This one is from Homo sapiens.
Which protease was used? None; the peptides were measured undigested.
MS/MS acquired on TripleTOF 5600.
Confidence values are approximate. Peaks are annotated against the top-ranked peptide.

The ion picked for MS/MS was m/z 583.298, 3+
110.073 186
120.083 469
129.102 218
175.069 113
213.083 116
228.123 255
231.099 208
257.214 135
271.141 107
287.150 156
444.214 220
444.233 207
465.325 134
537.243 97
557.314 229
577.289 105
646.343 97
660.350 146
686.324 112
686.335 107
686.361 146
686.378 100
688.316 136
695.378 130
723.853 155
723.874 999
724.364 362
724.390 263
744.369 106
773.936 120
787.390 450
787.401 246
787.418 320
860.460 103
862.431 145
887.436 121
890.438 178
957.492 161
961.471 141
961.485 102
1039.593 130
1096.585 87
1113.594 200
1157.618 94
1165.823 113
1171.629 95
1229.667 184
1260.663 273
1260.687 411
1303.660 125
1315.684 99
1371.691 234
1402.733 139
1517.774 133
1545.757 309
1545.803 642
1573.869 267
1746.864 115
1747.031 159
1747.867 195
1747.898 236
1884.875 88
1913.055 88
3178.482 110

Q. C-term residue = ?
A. D (aspartate).

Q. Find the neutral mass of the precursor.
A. Using (m/z − 1.00728) × 3, the mass is 1746.872 Da.

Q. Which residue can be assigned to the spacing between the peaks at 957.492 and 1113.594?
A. Gap of 156.102 observed, consistent with residue mass 156.101 for arginine (R).

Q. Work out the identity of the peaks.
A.
120.083	Imm-F
175.069	a2
213.083	y2-H2O
231.099	y2
444.214	y4
557.314	y5
577.289	precursor-H2O+++
686.335	y6
686.361	y12-H2O++
695.378	y12++
723.874	y13++
724.364	y13++ isotope
787.390	y7
862.431	b8
957.492	y9
961.471	b9
1096.585	y10-NH3
1113.594	y10
1260.663	y11
1371.691	y12-H2O
1517.774	b14
1545.803	y14
1747.867	precursor

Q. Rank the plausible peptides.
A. SDVGEFRAVTELGRPD [high]